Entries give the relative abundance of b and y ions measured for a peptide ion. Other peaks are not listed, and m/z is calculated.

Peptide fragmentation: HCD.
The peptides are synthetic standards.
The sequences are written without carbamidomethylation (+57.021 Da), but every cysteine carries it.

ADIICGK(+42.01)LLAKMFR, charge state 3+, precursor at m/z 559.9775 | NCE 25
187.071 3 b2
300.155 15 b3
413.239 4 b4
453.228 1 y3
524.820 2 y8(2+)
553.331 21 y9(2+)
581.323 1 y4
633.346 100 y10(2+)
652.360 2 y5
689.888 65 y11(2+)
746.431 16 y12(2+)
765.444 2 y6
803.944 5 y13(2+)
878.528 2 y7
1105.655 1 y9

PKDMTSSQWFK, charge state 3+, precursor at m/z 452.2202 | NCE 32
147.113 95 y1
226.155 21 b2
240.634 7 y3(2+)
294.181 100 y2
304.663 3 y4(2+)
330.655 6 b6(2+)
341.182 29 b3
348.179 3 y5(2+)
391.695 2 y6(2+)
438.200 2 b8(2+)
472.222 8 b4
480.261 82 y3
573.270 10 b5
608.319 26 y4
629.300 5 y10(2+)
660.302 11 b6
695.351 71 y5
747.334 9 b7
782.383 57 y6
875.393 8 b8
883.431 6 y7
1061.472 1 b9
1129.498 2 y9

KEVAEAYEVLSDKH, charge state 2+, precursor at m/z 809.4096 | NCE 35
156.077 100 y1
258.145 11 b2
284.172 18 y2
357.213 15 b3
399.199 8 y3
428.250 9 b4
486.231 18 y4
557.293 10 b5
599.315 14 y5
610.314 2 b11(2+)
628.330 8 b6
698.383 8 y6
791.393 8 b7
827.426 6 y7
920.436 9 b8
990.489 8 y8
1019.504 8 b9
1061.526 9 y9
1132.589 3 b10
1190.569 5 y10
1261.606 7 y11
1334.647 2 b12
1360.674 3 y12

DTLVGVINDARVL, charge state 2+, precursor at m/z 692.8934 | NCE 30
217.082 18 b2
231.170 5 y2
330.166 44 b3
387.271 3 y3
429.234 12 b4
458.309 20 y4
486.256 14 b5
528.314 4 y10(2+)
573.336 5 y5
585.324 9 b6
687.378 27 y6
800.462 51 y7
899.531 15 y8
956.552 100 y9
1055.621 23 y10
1168.705 3 y11

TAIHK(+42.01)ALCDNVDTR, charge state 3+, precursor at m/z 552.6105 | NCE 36
173.092 7 b2
175.119 9 y1
276.167 100 y2
297.174 5 b5(2+)
332.692 8 b6(2+)
391.194 26 y3
423.235 9 b4
490.262 12 y4
593.341 23 b5
604.305 24 y5
664.378 56 b6
685.828 3 y11(2+)
719.332 28 y6
777.462 18 b7
879.362 23 y7
937.492 2 b8
992.447 4 y8
1052.519 3 b9
1063.484 4 y9
1233.589 2 y10

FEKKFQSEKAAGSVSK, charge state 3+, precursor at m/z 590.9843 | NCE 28
147.113 21 y1
234.145 41 y2
277.118 27 b2
374.222 11 y8(2+)
438.743 6 y9(2+)
477.267 9 y5
482.259 8 y10(2+)
512.759 6 b8(2+)
533.308 6 b4
546.288 5 y11(2+)
548.304 20 y6
576.806 34 b9(2+)
612.325 20 b10(2+)
619.341 42 y7
619.822 38 y12(2+)
647.843 16 b11(2+)
683.870 59 y13(2+)
719.870 9 b13(2+)
747.436 18 y8
747.917 100 y14(2+)
769.404 27 b14(2+)
812.439 20 y15(2+)
812.920 34 b15(2+)
963.511 7 y10
1024.510 8 b8

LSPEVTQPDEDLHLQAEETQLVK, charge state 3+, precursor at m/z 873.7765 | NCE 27
147.113 3 y1
201.123 6 b2
246.181 3 y2
298.176 3 b3
359.265 1 y3
427.219 9 b4
526.287 6 b5
588.372 1 y5
627.335 3 b6
648.351 3 y11(2+)
704.893 13 y12(2+)
755.393 6 b7
826.928 6 y14(2+)
846.457 3 y7
884.442 1 y15(2+)
917.494 6 y8
932.968 100 y16(2+)
996.997 9 y17(2+)
1045.552 7 y9
1047.521 46 y18(2+)
1097.055 21 y19(2+)
1158.636 7 y10
1161.577 6 y20(2+)
1210.103 11 y21(2+)
1295.695 3 y11

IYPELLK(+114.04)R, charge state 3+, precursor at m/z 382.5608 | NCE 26
175.119 10 y1
277.155 14 b2
374.207 1 b3
417.257 25 y2
435.264 100 y6(2+)
503.250 3 b4
516.795 6 y7(2+)
530.341 32 y3
616.334 1 b5
643.425 68 y4
772.468 54 y5
869.520 4 y6

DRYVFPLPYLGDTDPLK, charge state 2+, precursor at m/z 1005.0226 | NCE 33
147.113 31 y1
260.197 14 y2
272.135 6 b2
357.250 100 y3
435.199 3 b3
472.277 7 y4
494.766 4 b8(2+)
534.267 10 b4
573.324 20 y5
681.336 21 b5
688.351 4 y6
745.373 11 y7
778.388 3 b6
858.457 6 y8
875.428 1 b15(2+)
891.472 45 b7
947.509 7 y16(2+)
988.525 2 b8
1021.520 3 y9
1118.573 21 y10
1151.588 11 b9
1231.657 2 y11
1264.672 8 b10
1321.694 5 b11
1328.710 12 y12
1436.721 26 b12
1475.778 3 y13
1537.769 11 b13
1652.796 59 b14
1737.910 2 y15
1862.932 2 b16